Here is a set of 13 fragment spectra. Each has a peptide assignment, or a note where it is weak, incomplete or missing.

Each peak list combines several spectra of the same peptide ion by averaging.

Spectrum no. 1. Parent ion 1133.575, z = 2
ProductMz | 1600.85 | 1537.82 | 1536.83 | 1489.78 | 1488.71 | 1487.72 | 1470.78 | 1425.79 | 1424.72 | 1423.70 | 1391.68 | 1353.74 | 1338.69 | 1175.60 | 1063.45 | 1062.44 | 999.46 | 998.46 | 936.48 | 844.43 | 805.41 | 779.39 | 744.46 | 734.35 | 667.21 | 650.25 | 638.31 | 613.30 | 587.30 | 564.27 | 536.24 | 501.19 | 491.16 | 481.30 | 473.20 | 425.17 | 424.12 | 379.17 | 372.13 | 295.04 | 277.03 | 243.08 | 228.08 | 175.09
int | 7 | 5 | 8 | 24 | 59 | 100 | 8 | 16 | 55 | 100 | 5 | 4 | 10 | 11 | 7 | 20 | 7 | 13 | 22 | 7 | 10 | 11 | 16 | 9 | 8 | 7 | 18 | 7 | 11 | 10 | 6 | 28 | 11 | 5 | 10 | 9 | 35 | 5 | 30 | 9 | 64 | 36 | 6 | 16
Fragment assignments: 175.09 -> y_1 +R; 564.27 -> y_4 +M[Oxidation]LE; 805.41 -> y_6 +QL; 1062.44 -> y_8 +QE; 1175.60 -> y_9 +I; 1487.72 -> y_12 +PNT; 744.46 -> y_12²⁺; 1600.85 -> y_13 +L; 243.08 -> b_2 +EL; 779.39 -> b_6; 1470.78 -> y_12-NH3; 372.13 -> b_3-H2O; 501.19 -> b_4-H2O; 491.16 -> a_4; 638.31 -> a_5; 1063.45 -> y_8 M+1; 1488.71 -> y_12 M+1
Call: ELFEFLPNTIQEQLM[Oxidation]LER (90%)
Chemical formula: C102H160N24O32S; Theoretical neutral mass: 2265.1351 Da

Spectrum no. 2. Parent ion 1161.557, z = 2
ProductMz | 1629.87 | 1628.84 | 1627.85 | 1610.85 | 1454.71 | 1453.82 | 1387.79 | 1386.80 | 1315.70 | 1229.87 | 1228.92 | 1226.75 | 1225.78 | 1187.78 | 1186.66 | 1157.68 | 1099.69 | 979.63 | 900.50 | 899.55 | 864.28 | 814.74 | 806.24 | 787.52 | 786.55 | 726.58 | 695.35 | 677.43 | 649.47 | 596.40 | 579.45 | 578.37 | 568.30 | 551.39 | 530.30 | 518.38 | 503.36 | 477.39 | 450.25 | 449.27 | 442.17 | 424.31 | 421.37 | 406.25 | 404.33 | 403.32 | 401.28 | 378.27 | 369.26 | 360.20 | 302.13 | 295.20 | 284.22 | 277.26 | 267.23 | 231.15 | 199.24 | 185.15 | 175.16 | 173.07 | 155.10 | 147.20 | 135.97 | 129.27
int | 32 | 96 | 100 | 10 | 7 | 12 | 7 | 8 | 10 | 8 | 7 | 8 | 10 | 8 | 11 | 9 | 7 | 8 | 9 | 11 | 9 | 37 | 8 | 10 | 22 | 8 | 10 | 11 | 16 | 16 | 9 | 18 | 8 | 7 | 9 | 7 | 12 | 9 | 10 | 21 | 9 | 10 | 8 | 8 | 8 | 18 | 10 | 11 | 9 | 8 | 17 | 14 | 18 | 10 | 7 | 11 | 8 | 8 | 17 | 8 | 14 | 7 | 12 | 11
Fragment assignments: 175.16 -> y_1 +R; 403.32 -> y_3 +LD; 518.38 -> y_4 +D; 649.47 -> y_5 +M; 786.55 -> y_6 +H; 899.55 -> y_7 +I; 1099.69 -> y_9 +SI; 1186.66 -> y_10 +S; 1315.70 -> y_11 +E; 1386.80 -> y_12 +A; 1627.85 -> y_15 +PGS; 814.74 -> y_15²⁺; 864.28 -> y_16²⁺ +V; 173.07 -> b_2 +AT; 302.13 -> b_3 +E; 449.27 -> b_4 +F; 596.40 -> b_5 +F; 695.35 -> b_6 +V; 1610.85 -> y_15-NH3; 155.10 -> b_2-H2O; 284.22 -> b_3-H2O; 578.37 -> b_5-H2O; 677.43 -> b_6-H2O; 421.37 -> a_4; 568.30 -> a_5; 979.63 -> a_10; 579.45 -> b_5-H2O M+1; 787.52 -> y_6 M+1; 1187.78 -> y_10 M+1; 1387.79 -> y_12 M+1; 1628.84 -> y_15 M+1
Call: ATEFFVPGSAESSIIHMDLDR (99%)
Chemical formula: C102H156N26O34S; Theoretical neutral mass: 2321.0998 Da; Protein: Methionine S-methyltransferase (MMT1, Q8W519); Organism: Zea mays

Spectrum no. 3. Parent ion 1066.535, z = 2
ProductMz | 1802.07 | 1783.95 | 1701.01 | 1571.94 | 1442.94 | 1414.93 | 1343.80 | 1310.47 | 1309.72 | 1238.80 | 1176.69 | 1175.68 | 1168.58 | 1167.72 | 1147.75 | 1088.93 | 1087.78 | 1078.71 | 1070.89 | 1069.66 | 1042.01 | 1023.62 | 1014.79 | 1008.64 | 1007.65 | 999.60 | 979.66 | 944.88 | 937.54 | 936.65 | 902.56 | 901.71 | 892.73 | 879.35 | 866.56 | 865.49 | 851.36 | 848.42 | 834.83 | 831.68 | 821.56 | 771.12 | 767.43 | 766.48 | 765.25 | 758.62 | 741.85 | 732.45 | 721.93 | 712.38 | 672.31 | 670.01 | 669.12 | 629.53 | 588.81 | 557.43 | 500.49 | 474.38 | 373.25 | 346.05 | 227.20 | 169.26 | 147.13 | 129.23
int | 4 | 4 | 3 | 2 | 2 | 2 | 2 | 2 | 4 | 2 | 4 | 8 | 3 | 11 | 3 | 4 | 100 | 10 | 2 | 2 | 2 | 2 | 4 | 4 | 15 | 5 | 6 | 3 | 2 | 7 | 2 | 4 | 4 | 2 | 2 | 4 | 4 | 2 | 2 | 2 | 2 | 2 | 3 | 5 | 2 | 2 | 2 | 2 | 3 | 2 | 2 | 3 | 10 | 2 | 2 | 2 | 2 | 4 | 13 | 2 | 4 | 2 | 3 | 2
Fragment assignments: 147.13 -> y_1 +K; 373.25 -> y_3 +PE; 474.38 -> y_4 +T; 732.45 -> y_6 +EE; 831.68 -> y_7 +V; 902.56 -> y_8 +A; 999.60 -> y_9 +P; 1167.72 -> y_11 +PA; 1309.72 -> y_13 +AA; 129.23 -> y_1-H2O; 1168.58 -> y_11 M+1
Call: ATREEHVAAPAPAVEETPEK (90%)
Chemical formula: C91H146N26O33; Theoretical neutral mass: 2131.0546 Da

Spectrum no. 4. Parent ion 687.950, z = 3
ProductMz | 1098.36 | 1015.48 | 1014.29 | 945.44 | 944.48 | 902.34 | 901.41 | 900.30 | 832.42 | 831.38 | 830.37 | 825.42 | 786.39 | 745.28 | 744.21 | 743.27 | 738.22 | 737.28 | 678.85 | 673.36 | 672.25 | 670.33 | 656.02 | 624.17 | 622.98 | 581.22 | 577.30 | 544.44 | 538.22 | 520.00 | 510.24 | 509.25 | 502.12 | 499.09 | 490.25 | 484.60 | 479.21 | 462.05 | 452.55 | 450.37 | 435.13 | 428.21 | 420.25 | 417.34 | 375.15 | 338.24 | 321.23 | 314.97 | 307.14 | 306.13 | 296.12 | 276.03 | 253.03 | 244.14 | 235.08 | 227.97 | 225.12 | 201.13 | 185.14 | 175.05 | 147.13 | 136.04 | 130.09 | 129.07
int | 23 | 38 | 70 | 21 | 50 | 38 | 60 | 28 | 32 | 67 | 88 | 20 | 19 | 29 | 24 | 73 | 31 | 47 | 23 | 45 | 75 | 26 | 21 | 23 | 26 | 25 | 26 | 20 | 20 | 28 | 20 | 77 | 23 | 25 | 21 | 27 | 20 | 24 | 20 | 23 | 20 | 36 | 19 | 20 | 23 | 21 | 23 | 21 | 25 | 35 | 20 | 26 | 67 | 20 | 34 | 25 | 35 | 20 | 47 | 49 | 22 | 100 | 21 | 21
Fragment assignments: 175.05 -> y_1 +R; 338.24 -> y_2 +Y; 509.25 -> y_4 +GN; 672.25 -> y_5 +Y; 743.27 -> y_6 +A; 830.37 -> y_7 +S; 901.41 -> y_8 +A; 253.03 -> b_2 +DH; 737.28 -> b_7; 900.30 -> b_8 +Y; 479.21 -> b_9²⁺ +G; 1014.29 -> b_10 +G; 581.22 -> b_11²⁺ +M[Oxidation]; 944.48 -> b_18²⁺; 435.13 -> y_3-NH3; 490.25 -> b_5-H2O; 225.12 -> a_2; 136.04 -> immonium Y; 510.24 -> y_4 M+1; 744.21 -> y_6 M+1; 902.34 -> y_8 M+1; 1015.48 -> b_10 M+1
Call: DHPSADNYGGM[Oxidation]ASAYGNYR (99%)
Chemical formula: C86H120N26O32S; Theoretical neutral mass: 2060.8283 Da

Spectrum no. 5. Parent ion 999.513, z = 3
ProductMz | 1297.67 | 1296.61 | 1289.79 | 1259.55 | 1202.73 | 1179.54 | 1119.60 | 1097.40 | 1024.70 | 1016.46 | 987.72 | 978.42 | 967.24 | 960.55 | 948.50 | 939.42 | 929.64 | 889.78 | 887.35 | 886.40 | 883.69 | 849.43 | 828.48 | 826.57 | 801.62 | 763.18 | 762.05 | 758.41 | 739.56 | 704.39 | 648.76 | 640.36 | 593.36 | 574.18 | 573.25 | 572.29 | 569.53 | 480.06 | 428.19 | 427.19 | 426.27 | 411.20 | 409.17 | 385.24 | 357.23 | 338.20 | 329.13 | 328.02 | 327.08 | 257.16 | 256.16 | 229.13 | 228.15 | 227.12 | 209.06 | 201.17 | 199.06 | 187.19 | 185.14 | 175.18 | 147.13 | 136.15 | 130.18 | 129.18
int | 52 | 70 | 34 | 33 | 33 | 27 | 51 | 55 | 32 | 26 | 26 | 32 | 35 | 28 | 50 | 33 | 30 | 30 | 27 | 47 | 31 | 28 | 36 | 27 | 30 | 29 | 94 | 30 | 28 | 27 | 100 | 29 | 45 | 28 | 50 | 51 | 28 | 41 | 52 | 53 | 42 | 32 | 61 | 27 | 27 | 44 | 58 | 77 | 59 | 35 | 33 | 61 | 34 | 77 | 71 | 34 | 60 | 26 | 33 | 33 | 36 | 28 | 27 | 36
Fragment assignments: 175.18 -> y_1 +R; 828.48 -> y_8; 1119.60 -> y_10 +YQ; 1289.79 -> y_12 +AV; 826.57 -> y_15²⁺ +QM[Oxidation]S; 1202.73 -> y_22²⁺; 1259.55 -> y_23²⁺ +I; 209.06 -> b_2 +AH; 338.20 -> b_3 +E; 409.17 -> b_4 +A; 480.06 -> b_5 +A; 593.36 -> b_6 +I; 849.43 -> b_8 +QQ; 948.50 -> b_9 +V; 889.78 -> b_17²⁺; 939.42 -> b_18²⁺ +V; 704.39 -> b_7-NH3; 1016.46 -> y_19-NH3²⁺ or y_19-H2O²⁺; 136.15 -> immonium Y
Call: AHEAAIQQVKPGN[Deamidated]QM[Oxidation]SAVYQAAVAVIER (65%) or AHEAAIQQVKPGNQ[Deamidated]M[Oxidation]SAVYQAAVAVIER (30%)
Protein: FACT complex subunit SPT16 (SPT16, Q8H6B1); Organism: Zea mays

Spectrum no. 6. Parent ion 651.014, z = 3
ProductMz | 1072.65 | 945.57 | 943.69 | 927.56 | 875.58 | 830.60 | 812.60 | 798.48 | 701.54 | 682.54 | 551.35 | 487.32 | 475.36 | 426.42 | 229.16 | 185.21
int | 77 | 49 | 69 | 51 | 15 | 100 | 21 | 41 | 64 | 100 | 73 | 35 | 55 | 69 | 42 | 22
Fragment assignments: 475.36 -> y_5; 701.54 -> y_7 +LL; 830.60 -> y_8 +E; 943.69 -> y_9 +I; 1072.65 -> y_10 +E; 487.32 -> b_4; 682.54 -> b_12²⁺; 812.60 -> y_8-H2O
Call: DYAHAALHEIELLSAVAK (90%)
Chemical formula: C88H139N23O27; Theoretical neutral mass: 1950.0211 Da

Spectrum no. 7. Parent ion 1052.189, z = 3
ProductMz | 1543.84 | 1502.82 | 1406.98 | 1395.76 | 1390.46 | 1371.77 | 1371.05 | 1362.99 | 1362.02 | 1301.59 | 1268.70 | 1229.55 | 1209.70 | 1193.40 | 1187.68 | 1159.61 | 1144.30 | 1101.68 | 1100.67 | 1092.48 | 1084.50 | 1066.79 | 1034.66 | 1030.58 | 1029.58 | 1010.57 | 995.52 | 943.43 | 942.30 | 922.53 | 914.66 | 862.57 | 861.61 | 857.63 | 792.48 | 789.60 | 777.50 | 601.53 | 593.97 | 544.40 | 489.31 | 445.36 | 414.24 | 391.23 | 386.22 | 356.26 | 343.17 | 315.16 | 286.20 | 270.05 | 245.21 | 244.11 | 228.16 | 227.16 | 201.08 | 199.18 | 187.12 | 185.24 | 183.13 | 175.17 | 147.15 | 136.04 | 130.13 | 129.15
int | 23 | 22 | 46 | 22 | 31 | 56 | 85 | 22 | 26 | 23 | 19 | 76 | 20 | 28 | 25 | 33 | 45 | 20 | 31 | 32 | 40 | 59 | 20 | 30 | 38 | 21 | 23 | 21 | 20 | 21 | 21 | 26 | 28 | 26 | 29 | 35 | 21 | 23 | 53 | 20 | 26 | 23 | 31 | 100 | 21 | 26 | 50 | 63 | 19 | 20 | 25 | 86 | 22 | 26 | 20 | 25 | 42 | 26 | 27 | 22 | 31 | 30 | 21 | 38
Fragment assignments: 147.15 -> y_1 +K; 445.36 -> y_4 +NAI; 544.40 -> y_5 +V; 857.63 -> y_8 +LAE; 1029.58 -> y_10 +GD; 1100.67 -> y_11 +A; 1502.82 -> y_15; 1144.30 -> y_22²⁺; 1371.05 -> y_26²⁺; 914.66 -> y_26³⁺; 1406.98 -> y_27²⁺ +A; 187.12 -> b_2 +DA; 244.11 -> b_3 +G; 343.17 -> b_4 +V; 414.24 -> b_5 +A; 1092.48 -> b_22²⁺; 129.15 -> y_1-H2O; 315.16 -> a_4; 386.22 -> a_5; 136.04 -> immonium Y; 1030.58 -> y_10 M+1; 1101.68 -> y_11 M+1
Call: DAGVAPEEVNYIN[Deamidated]AHATSTLAGDLAEVNAIK (50%) or DAGVAPEEVN[Deamidated]YINAHATSTLAGDLAEVNAIK (50%)

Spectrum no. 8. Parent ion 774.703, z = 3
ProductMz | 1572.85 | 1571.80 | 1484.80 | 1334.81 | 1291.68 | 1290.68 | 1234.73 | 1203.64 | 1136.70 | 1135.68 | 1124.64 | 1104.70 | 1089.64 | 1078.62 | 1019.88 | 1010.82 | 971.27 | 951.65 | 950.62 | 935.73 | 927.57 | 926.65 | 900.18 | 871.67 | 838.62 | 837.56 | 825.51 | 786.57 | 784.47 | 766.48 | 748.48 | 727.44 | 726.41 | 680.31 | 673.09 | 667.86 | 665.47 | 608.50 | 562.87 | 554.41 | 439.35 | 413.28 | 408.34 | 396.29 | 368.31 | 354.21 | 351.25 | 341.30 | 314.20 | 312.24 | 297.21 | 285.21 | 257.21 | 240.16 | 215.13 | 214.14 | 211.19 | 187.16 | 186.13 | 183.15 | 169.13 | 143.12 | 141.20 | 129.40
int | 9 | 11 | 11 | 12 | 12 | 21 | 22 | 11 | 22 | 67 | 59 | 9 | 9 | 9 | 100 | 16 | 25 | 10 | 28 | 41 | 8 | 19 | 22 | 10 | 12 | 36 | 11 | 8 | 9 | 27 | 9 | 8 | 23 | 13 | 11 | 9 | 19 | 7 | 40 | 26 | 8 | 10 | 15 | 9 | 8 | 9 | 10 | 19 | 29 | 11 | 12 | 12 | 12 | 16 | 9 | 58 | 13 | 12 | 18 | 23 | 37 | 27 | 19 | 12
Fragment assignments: 554.41 -> y_4; 726.41 -> y_6 +GD; 825.51 -> y_7 +V; 413.28 -> y_7²⁺; 1089.64 -> y_9 +YT; 1203.64 -> y_10 +N; 1290.68 -> y_11 +S; 1484.80 -> y_13 +GH; 1571.80 -> y_14 +S; 786.57 -> y_14²⁺; 871.67 -> y_16²⁺ +GI; 900.18 -> y_17²⁺ +G; 935.73 -> y_18²⁺ +A; 971.27 -> y_19²⁺ +A; 1019.88 -> y_20²⁺ +P; 680.31 -> y_20³⁺; 143.12 -> b_2 +AA; 214.14 -> b_3 +A; 285.21 -> b_4 +A; 439.35 -> b_12-H2O²⁺; 608.50 -> b_15-H2O²⁺; 186.13 -> a_3; 257.21 -> a_4; 926.65 -> y_8 or y_18-H2O²⁺; 727.44 -> y_6 M+1; 1291.68 -> y_11 M+1; 1572.85 -> y_14 M+1
Call: AAAAPAAGGISGHSNYTVGDFMTR (99%)
Chemical formula: C99H152N30O33S; Theoretical neutral mass: 2321.0859 Da

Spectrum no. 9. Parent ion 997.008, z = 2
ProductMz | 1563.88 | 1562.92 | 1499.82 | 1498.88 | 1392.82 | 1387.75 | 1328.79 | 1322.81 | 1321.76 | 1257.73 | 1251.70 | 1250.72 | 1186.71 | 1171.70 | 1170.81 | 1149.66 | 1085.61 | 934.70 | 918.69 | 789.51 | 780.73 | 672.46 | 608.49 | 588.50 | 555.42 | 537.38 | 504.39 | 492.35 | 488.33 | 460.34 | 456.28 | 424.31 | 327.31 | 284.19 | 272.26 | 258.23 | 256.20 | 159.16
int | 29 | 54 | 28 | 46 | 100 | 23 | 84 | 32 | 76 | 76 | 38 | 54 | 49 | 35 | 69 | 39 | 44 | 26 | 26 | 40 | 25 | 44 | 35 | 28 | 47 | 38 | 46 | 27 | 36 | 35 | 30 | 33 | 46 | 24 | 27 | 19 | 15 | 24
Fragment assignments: 504.39 -> y_4; 789.51 -> y_7 +GEV; 1149.66 -> y_10 +NVM[Oxidation]; 1250.72 -> y_11 +T; 1321.76 -> y_12 +A; 1392.82 -> y_13 +A; 1562.92 -> y_15 +GL; 488.33 -> b_5; 672.46 -> b_7 +LA; 258.23 -> y_2-H2O; 918.69 -> y_8-H2O; 1186.71 -> b_12-H2O; 460.34 -> a_5; 1251.70 -> y_11 M+1; 1322.81 -> y_12 M+1; 1563.88 -> y_15 M+1
Call: AVM[Oxidation]IGLAATNVM[Oxidation]GEVDITR (90%)
Chemical formula: C83H145N23O29S2; Theoretical neutral mass: 1992.0020 Da

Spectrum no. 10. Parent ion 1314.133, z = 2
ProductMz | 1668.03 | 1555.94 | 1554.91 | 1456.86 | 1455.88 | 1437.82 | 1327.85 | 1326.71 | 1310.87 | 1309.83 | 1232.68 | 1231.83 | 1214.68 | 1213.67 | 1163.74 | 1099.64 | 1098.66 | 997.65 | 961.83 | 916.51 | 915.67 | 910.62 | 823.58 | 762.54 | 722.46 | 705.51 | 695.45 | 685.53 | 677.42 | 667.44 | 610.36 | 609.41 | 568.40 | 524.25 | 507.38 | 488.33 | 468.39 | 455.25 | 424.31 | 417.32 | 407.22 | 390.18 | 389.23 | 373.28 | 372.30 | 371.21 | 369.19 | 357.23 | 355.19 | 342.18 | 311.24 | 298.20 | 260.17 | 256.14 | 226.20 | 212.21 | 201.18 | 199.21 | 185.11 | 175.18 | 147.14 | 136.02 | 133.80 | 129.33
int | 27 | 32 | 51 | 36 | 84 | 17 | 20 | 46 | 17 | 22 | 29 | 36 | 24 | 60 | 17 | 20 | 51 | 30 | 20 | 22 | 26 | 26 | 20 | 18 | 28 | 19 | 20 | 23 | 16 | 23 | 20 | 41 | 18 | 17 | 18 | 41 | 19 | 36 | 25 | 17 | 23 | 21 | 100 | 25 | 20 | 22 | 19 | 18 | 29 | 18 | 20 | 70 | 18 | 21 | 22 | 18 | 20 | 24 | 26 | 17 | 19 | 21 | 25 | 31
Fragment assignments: 147.14 -> y_1 +K; 260.17 -> y_2 +I; 407.22 -> y_3 +F; 609.41 -> y_5 +SD; 722.46 -> y_6 +L; 823.58 -> y_7 +T; 910.62 -> y_8 +S; 997.65 -> y_9 +S; 1098.66 -> y_10 +T; 1213.67 -> y_11 +D; 1326.71 -> y_12 +L; 1455.88 -> y_13 +E; 1554.91 -> y_14 +V; 1668.03 -> y_15 +L; 389.23 -> b_3 +DC[Carbamidomethyl]L; 488.33 -> b_4 +V; 129.33 -> y_1-H2O; 705.51 -> y_6-NH3; 1309.83 -> y_12-NH3; 1437.82 -> y_13-H2O; 371.21 -> b_3-H2O; 677.42 -> a_6; 390.18 -> b_3 M+1; 610.36 -> y_5 M+1; 1099.64 -> y_10 M+1; 1214.68 -> y_11 M+1; 1310.87 -> y_12-NH3 M+1; 1327.85 -> y_12 M+1; 1456.86 -> y_13 M+1; 1555.94 -> y_14 M+1
Call: DC[Carbamidomethyl]LVC[Carbamidomethyl]GPGTLVELDTSSTLSDFIK (99%)
Chemical formula: C112H183N27O41S2; Theoretical neutral mass: 2626.2506 Da

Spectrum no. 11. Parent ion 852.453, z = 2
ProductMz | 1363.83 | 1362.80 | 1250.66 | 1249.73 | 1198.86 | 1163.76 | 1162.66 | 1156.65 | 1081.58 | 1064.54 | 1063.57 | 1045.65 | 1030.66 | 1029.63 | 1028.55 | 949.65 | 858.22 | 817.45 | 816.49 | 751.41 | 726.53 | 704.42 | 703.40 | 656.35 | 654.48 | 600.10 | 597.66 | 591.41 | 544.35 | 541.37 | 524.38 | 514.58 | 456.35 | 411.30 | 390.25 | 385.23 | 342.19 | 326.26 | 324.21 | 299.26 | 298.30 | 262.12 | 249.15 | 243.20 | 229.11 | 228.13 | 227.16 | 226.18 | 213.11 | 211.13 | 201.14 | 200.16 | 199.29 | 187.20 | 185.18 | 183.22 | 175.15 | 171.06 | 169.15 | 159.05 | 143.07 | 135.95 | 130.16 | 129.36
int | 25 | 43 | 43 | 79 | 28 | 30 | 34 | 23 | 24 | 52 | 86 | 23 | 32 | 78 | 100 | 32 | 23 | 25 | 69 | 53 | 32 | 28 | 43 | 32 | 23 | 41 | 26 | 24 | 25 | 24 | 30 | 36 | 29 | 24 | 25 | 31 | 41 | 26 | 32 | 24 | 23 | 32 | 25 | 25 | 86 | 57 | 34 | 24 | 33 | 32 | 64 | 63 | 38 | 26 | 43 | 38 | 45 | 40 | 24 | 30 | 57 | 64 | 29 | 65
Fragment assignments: 175.15 -> y_1 +R; 262.12 -> y_2 +S; 751.41 -> y_6; 949.65 -> y_8 +VV; 1063.57 -> y_9 +N; 1162.66 -> y_10 +V; 1249.73 -> y_11 +S; 1362.80 -> y_12 +L; 229.11 -> b_2 +EV; 342.19 -> b_3 +I; 1045.65 -> y_9-H2O; 211.13 -> b_2-H2O; 324.21 -> b_3-H2O; 524.38 -> b_5-H2O; 201.14 -> a_2; 1064.54 -> y_9 M+1; 1163.76 -> y_10 M+1; 1250.66 -> y_11 M+1; 1363.83 -> y_12 M+1
Call: EVILSVNVVSC[Carbamidomethyl]ELSR (99%)
Chemical formula: C72H126N20O25S; Theoretical neutral mass: 1702.8924 Da

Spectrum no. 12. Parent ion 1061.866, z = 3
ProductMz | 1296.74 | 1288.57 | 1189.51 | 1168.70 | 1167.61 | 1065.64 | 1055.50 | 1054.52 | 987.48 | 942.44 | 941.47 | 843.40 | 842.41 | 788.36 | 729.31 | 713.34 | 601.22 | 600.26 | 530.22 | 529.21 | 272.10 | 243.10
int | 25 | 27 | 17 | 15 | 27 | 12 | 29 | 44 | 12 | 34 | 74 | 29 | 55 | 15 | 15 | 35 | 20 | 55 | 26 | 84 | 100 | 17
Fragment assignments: 272.10 -> y_2 +PR; 529.21 -> y_5 +GAE; 600.26 -> y_6 +A; 713.34 -> y_7 +L; 842.41 -> y_8 +E; 941.47 -> y_9 +V; 1054.52 -> y_10 +L; 1167.61 -> y_11 +L; 1296.74 -> y_12 +E; 788.36 -> b_7; 1189.51 -> b_11; 1288.57 -> b_12 +V; 1065.64 -> b_20²⁺; 530.22 -> y_5 M+1; 601.22 -> y_6 M+1; 843.40 -> y_8 M+1; 942.44 -> y_9 M+1; 1055.50 -> y_10 M+1; 1168.70 -> y_11 M+1
Call: ALTDC[Carbamidomethyl]LNSGQEVSAQEALELLVELAGAEPR (90%)
Chemical formula: C134H223N37O50S; Theoretical neutral mass: 3182.5765 Da

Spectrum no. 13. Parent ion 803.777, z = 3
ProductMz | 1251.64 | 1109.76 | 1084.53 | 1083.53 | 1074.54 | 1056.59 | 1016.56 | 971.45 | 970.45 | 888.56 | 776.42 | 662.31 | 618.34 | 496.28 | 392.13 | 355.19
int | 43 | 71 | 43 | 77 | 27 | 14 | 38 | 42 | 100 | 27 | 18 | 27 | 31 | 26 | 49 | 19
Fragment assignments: 496.28 -> y_4; 970.45 -> y_8; 1083.53 -> y_9 +I; 662.31 -> b_6; 888.56 -> b_8 +LL; 1016.56 -> b_10 +AG; 776.42 -> b_15-NH3²⁺ or b_15-H2O²⁺; 971.45 -> y_8 M+1; 1084.53 -> y_9 M+1
Call: AAKPFFLLAGPNVIESEEHVLK (90%)
Chemical formula: C113H177N27O31; Theoretical neutral mass: 2408.3104 Da

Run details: Origin (species): Zea mays. Method used for fragmentation: HCD. Fragments were measured at unit resolution, so match them within 0.5 m/z.